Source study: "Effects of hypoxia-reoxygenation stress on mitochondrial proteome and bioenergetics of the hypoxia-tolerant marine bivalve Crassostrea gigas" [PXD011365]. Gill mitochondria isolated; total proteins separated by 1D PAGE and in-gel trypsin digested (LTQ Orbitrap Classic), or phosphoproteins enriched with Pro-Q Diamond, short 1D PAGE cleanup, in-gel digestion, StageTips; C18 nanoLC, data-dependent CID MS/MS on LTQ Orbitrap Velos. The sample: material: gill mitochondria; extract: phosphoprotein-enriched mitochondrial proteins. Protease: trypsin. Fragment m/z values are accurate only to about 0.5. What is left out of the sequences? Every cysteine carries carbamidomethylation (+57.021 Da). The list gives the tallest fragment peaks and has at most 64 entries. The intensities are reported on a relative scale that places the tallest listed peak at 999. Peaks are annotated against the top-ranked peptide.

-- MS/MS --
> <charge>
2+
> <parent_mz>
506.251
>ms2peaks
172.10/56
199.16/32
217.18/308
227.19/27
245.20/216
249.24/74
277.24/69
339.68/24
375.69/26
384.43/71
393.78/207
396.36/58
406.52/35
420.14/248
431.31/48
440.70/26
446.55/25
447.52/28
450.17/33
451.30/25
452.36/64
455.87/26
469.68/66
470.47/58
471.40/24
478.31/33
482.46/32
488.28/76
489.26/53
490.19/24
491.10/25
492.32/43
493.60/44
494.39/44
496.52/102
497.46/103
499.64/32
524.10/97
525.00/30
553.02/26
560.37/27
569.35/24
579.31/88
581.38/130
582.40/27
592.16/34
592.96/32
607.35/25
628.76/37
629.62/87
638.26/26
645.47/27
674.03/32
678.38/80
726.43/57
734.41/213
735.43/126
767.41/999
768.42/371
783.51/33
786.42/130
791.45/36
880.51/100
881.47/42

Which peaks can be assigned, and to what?
767.41  y6
768.42  y6 13C
217.18  a2
245.20  b2
581.38  y5
497.46  parent-18^2
880.51  y7
452.36  y4
431.31  b3
881.47  y7 13C
582.40  y5 13C
560.37  b4
227.19  b2-18

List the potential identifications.
MLWETFGK
Estimated confidence: 98%
Lower-ranked matches: none

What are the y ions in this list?
y4, y5, y6 and y7.